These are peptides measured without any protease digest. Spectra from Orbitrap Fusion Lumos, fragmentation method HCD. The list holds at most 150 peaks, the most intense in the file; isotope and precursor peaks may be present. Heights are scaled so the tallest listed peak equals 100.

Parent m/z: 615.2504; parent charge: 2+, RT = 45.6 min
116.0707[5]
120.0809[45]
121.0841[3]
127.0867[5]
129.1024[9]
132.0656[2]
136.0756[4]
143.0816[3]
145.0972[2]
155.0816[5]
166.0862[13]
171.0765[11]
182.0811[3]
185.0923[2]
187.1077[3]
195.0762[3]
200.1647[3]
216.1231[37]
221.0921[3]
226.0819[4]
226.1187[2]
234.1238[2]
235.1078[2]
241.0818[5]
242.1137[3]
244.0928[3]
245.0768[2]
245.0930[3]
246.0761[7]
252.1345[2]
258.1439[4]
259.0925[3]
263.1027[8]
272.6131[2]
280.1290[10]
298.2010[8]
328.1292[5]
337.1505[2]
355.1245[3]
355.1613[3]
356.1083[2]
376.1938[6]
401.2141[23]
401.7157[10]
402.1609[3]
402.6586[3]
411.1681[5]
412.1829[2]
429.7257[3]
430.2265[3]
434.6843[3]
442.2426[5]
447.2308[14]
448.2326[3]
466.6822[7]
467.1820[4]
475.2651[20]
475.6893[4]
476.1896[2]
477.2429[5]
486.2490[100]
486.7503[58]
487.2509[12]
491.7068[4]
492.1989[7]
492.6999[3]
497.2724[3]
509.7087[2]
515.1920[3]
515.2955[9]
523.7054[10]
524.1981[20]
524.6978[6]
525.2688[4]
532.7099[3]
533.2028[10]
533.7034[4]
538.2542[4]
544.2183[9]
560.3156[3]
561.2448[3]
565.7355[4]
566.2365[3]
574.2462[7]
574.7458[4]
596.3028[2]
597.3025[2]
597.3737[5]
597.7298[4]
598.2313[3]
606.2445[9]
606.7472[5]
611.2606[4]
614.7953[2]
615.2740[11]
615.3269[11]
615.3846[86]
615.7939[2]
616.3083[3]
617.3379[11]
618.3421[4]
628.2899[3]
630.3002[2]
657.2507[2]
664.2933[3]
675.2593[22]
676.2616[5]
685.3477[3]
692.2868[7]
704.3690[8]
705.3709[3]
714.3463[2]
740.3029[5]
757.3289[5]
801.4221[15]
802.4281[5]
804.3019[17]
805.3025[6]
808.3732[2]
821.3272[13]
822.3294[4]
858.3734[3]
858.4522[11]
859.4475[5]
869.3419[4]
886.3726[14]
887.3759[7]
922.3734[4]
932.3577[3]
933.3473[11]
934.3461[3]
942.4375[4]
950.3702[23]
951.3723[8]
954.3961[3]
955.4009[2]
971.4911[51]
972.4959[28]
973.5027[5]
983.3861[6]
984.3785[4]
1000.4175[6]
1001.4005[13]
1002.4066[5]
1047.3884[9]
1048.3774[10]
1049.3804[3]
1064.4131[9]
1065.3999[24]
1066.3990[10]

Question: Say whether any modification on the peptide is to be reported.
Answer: Yes. Modification(s): oxidation on M2.

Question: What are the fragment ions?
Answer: 120.0809 is F immonium, 121.0841 is F immonium isotope, 166.0862 is y1, 263.1027 is y2-17, 272.6131 is b4-17(2+), 280.1290 is y2, 402.1609 is b6-18(2+), 402.6586 is b6-17(2+), 411.1681 is b6(2+), 466.6822 is b7-18(2+), 467.1820 is b7-18(2+) isotope, 475.6893 is b7(2+), 476.1896 is b7(2+) isotope, 523.7054 is b8-18(2+), 524.1981 is b8-17(2+), 524.6978 is b8-17(2+) isotope, 532.7099 is b8(2+), 544.2183 is b4-17, 561.2448 is b4, 606.2445 is p-18(2+), 606.7472 is p-18(2+) isotope, 628.2899 is b5-64, 664.2933 is a5, 675.2593 is b5-17, 676.2616 is b5-17 isotope, 692.2868 is b5, 757.3289 is b6-64, 804.3019 is b6-17, 805.3025 is b6-17 isotope, 821.3272 is b6, 822.3294 is b6 isotope, 886.3726 is b7-64, 887.3759 is b7-64 isotope, 922.3734 is a7, 932.3577 is b7-18, 933.3473 is b7-17, 934.3461 is b7-17 isotope, 950.3702 is b7, 951.3723 is b7 isotope, 954.3961 is y7, 955.4009 is y7 isotope, 1000.4175 is b8-64, 1047.3884 is b8-17, 1064.4131 is b8

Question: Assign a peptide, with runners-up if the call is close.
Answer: QM[Oxidation]REMEENF [very strong]

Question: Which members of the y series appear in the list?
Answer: y1, y2 and y7.

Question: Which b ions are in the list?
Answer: b4, b5, b6, b7 and b8.

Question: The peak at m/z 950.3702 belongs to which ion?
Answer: The peak at m/z 950.3702 is b7: the first 7 residues (QMREMEE), charge 1+.

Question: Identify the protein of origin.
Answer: Vimentin (VIM, P08670), residues 343 to 351.